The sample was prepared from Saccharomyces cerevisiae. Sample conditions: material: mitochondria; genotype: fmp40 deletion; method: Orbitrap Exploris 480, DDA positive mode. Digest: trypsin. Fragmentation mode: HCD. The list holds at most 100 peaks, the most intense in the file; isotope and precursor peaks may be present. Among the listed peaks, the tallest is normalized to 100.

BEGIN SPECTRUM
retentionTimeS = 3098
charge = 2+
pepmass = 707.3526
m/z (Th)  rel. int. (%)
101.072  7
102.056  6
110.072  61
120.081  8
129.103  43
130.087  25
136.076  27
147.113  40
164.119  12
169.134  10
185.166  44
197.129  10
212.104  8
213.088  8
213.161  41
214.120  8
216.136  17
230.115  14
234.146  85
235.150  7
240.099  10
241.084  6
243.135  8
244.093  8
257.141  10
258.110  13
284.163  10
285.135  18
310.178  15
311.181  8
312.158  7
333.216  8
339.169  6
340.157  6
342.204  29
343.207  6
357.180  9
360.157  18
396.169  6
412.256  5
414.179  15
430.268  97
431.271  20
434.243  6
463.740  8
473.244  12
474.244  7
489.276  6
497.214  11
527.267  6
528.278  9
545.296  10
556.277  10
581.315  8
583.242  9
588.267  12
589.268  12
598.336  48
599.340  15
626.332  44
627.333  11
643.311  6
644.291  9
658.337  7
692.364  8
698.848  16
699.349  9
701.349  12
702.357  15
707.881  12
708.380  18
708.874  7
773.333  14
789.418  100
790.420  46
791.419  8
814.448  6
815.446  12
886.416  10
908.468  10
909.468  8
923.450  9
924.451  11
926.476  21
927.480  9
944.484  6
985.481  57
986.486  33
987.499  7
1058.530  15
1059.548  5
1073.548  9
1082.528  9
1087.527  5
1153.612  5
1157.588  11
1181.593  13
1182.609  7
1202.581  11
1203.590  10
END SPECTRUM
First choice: QEVNELIDYYK, probability 99%
Mods: none
Elemental formula: C64H96N14O22
Mass error: +5.9 ppm
Explained intensity: 21%
Cleavages seen: 9 of 10
Protein: Small ribosomal subunit protein mS29 (RSM23, Q01163)
Residues: 397-407
Fragment annotation: 147.11 is y1 | 310.18 is y2 | 473.24 is y3 | 588.27 is y4 | 701.35 is y5 | 814.45 is y6 | 643.31 is y10^2 | 258.11 is b2 | 357.18 is b3 | 129.10 is y1-H2O | 130.09 is y1-NH3 | 463.74 is y7-NH3^2 | 240.10 is b2-H2O | 241.08 is b2-NH3 | 339.17 is b3-H2O | 340.16 is b3-NH3 | 583.24 is b5-NH3 | 923.45 is b8-H2O | 924.45 is b8-NH3 | 101.07 is a1 | 230.12 is a2 | 698.85 is precursor-NH3^2 | 102.06 is imm E | 136.08 is imm Y | 474.24 is y3 M+1 | 699.35 is precursor-NH3^2 M+1